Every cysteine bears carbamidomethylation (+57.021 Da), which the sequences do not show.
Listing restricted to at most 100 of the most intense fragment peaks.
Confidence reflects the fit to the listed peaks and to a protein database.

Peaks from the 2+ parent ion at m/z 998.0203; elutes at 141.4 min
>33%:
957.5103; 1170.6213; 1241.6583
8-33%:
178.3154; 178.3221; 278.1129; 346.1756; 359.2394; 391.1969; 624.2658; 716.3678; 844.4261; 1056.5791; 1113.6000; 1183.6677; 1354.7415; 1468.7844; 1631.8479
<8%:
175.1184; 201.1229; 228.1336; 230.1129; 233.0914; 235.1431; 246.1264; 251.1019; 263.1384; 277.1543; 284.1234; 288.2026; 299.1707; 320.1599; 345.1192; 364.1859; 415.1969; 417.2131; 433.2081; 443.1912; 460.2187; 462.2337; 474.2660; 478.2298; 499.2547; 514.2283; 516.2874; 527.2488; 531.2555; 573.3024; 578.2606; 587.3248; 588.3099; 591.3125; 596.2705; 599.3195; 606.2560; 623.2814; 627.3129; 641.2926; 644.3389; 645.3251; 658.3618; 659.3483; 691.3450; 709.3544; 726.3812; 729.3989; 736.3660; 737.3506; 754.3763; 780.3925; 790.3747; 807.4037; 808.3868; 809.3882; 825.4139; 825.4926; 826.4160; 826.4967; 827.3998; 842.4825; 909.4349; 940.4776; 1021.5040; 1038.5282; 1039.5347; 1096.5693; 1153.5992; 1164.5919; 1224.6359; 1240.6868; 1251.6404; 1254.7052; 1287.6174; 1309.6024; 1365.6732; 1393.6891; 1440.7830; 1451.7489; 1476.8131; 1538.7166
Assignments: 175.1184 (y1); 288.2026 (y2); 359.2394 (y3); 474.2660 (y4); 588.3099 (y5); 659.3483 (y6); 716.3678 (y7); 844.4261 (y8); 957.5103 (y9); 1056.5791 (y10); 1113.6000 (y11); 1170.6213 (y12); 1241.6583 (y13); 1354.7415 (y14); 1468.7844 (y15); 1631.8479 (y16); 251.1019 (b2); 364.1859 (b3); 527.2488 (b4); 641.2926 (b5); 754.3763 (b6); 825.4139 (b7); 1038.5282 (b10); 826.4160 (y8-H2O); 827.3998 (y8-NH3); 940.4776 (y9-NH3); 1096.5693 (y11-NH3); 1153.5992 (y12-NH3); 1224.6359 (y13-NH3); 1451.7489 (y15-NH3); 726.3812 (y15-NH3 2+); 233.0914 (b2-H2O); 346.1756 (b3-H2O); 623.2814 (b5-H2O); 624.2658 (b5-NH3); 736.3660 (b6-H2O); 737.3506 (b6-NH3); 807.4037 (b7-H2O); 808.3868 (b7-NH3); 1021.5040 (b10-NH3); 499.2547 (a4); 201.1229 (internal SI); 228.1336 (internal NL); 277.1543 (internal IY); 278.1129 (internal YN); 299.1707 (internal NLA); 391.1969 (internal IYN); 462.2337 (internal YNLA); 478.2298 (internal SIYN); 1039.5347 (b10 isotope)
Proposed sequence: YSIYNLAGGVIQGANDALR
Confidence: 99%
Close rivals: -
PTMs: none
Theoretical neutral mass: 1994.0221 Da
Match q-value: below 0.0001
Observed mass: 1994.026 Da
Stretches of unproven order: Y1-S2

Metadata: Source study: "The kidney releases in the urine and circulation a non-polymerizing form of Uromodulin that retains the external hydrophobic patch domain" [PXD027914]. Sample details: organism: Homo sapiens; method: Orbitrap Fusion Lumos, trypsin digest, EThcD. Peptides were produced with trypsin as the protease. How were the ions fragmented? By HCD.